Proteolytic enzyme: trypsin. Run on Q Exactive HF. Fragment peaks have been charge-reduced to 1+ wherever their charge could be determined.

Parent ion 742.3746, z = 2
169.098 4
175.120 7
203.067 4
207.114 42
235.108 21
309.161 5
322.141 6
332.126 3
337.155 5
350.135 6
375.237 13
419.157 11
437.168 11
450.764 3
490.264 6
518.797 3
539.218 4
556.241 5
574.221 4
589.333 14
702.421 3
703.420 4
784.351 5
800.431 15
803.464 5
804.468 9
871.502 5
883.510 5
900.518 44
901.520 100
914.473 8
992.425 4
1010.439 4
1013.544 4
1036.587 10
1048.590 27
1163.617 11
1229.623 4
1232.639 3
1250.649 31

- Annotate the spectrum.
  - y1 +R, 175.120
- y3 +SI, 375.237
- y4 +D, 490.264
- y5 +V, 589.333
- y6 +I, 702.421
- y7 +T, 803.464
- y8 +P, 900.518
- y8++, 450.764
- b2 +SF, 235.108
- b3 +S, 322.141
- b4 +D, 437.168
- b4-H2O, 419.157
- a2, 207.114
- int. FSD-H2O, 332.126
- int. FSD, 350.135

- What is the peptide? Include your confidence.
  SFSDFPTIVDSIR - 99%